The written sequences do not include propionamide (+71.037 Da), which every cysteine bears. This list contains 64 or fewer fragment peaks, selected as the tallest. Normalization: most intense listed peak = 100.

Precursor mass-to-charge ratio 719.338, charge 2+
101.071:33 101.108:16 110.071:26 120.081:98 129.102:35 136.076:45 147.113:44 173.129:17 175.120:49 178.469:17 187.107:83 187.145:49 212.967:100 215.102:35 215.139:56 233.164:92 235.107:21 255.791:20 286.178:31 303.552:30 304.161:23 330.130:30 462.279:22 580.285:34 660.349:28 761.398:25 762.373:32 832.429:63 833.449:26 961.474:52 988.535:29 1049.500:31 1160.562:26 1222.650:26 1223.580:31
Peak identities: y1+ = 175.120 | y5+ = 660.349 | y6+ = 761.398 | y7+ = 832.429 | y8+ = 961.474 | y10+ = 1223.580 | b2+ = 215.102 | b3+ = 330.130 | a2+ = 187.107 | imm F = 120.081
Ranking:
#1 DVDFEATWEAVR | confident
Modified residues: none
Calculated monoisotopic mass: 1436.6572 Da
Share of listed intensity explained: 36%
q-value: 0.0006
Protein match: Uricase (UOX, Q3MHG7)
Residues: 204-215

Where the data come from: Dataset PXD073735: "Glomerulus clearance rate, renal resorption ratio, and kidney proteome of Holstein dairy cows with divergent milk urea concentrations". The biological source of the sample is Bos taurus. Protease: trypsin. The measurements were made on Q Exactive HF.